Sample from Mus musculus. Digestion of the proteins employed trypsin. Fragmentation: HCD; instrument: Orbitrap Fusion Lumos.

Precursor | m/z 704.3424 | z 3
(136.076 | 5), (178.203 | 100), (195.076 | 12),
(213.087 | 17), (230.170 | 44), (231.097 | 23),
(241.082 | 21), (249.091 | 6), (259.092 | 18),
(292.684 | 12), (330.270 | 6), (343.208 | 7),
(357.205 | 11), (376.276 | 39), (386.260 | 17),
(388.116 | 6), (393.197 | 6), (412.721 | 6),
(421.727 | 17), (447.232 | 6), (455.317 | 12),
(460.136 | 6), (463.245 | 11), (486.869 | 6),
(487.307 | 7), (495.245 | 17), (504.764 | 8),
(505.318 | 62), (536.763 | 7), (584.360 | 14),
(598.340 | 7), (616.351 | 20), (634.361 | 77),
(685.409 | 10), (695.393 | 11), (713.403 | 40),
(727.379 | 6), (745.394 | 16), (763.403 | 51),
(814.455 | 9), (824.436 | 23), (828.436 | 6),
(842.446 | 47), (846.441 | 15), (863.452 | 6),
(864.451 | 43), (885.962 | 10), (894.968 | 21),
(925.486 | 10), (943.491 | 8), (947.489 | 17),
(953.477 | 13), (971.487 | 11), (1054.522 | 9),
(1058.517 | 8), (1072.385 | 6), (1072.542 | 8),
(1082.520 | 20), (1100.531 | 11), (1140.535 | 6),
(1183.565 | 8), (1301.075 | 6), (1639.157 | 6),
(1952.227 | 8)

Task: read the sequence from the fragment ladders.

The precursor at m/z 704.3424, charge 3+, has a neutral mass of 2110.005 Da.

y ladder as read from the C-terminus, with water plus a proton (19.018) as the base:
y1 376.276: +357.258 = K(+229.16)
y2 505.318: +129.042 = E
y3 634.361: +129.043 = E
y4 763.403: +129.042 = E
y5 864.451: +101.048 = T
y7 1140.535: +276.084 = tentatively E + M(+15.99), order unknown
How far from the last y ion to MH+? 970.48 = residues left unassigned

In the b series, reading runs from the N-terminus and begins at a proton (1.007):
b2 259.092: +258.085 = possibly E + E
b4 713.403: +454.311 = tentatively K(+229.16) + P, order unknown
b5 842.446: +129.043 = E
b6 971.487: +129.041 = E
b7 1100.531: +129.044 = E

The complement of y 864.451 lies 147.04 from b 1100.531: M(+15.99)

That gives <258.085><454.311>EEEM[Oxidation]TEEEK[TMT6plex]; these steps do not settle the rest.

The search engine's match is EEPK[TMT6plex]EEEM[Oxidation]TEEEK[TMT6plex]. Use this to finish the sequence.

Gap 258.085 -> EE (258.085)
Gap 454.311 -> PK[TMT6plex] (454.311)
The peptide's calculated mass is 2110.003 Da.

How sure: 0.99
Identified fragments: 230.170 is intact tag, 231.097 is a2, 241.082 is b2-H2O, 249.091 is int. M[Oxidation]T, 259.092 is b2, 357.205 is b4(2+), 376.276 is y1, 412.721 is b5-H2O(2+), 421.727 is b5(2+), 455.317 is int. PK[TMT6plex], 487.307 is y2-H2O, 505.318 is y2, 584.360 is int. EPK[TMT6plex], 616.351 is y3-H2O, 634.361 is y3, 685.409 is a4, 695.393 is b4-H2O, 713.403 is b4, 745.394 is y4-H2O, 763.403 is y4, 814.455 is a5, 824.436 is b5-H2O, 842.446 is b5, 846.441 is y5-H2O, 864.451 is y5, 943.491 is a6, 947.489 is y6-CH4SO, 953.477 is b6-H2O, 971.487 is b6, 1072.542 is a7, 1082.520 is b7-H2O, 1100.531 is b7, 1140.535 is y7, 1183.565 is b8-CH4SO